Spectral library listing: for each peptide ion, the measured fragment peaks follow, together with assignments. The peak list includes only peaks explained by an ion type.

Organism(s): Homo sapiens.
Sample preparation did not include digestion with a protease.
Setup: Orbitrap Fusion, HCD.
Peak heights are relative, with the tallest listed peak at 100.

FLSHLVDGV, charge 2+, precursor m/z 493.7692
(86.096,100) imm L/I
(110.071,9) imm H
(118.086,13) y1
(120.081,45) imm F
(175.108,12) y2
(233.165,11) a2
(261.161,5) b2
(290.135,6) y3
(338.183,13) internal LSH
(484.765,9) p-H2O(2+)
(598.336,6) b5
(697.404,9) b6
(726.378,9) y7
(812.431,8) b7
(869.452,8) b8
Assignment confidence: 99%

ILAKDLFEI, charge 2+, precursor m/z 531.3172
(84.044,6) imm E-H2O
(84.081,12) imm K-NH3
(86.096,100) imm L/I
(102.055,9) imm E
(120.081,21) imm F
(132.102,36) y1
(199.181,34) a2
(200.139,4) internal AK
(201.124,3) internal DL-CO
(227.176,26) b2
(229.118,5) internal DL
(243.134,18) y2-H2O
(261.145,6) y2
(277.119,4) internal FE
(315.167,5) internal AKD
(376.187,4) internal DLF
(428.251,6) internal LAKD
(465.769,20) b8(2+)
(504.283,3) internal KDLF
(522.312,5) p-H2O(2+)
(541.335,5) b5
(654.419,9) b6
(764.419,4) y6
(801.487,21) b7
(817.443,13) y7-H2O
(835.456,46) y7
(930.529,39) b8
(948.539,9) y8
Assignment confidence: 99%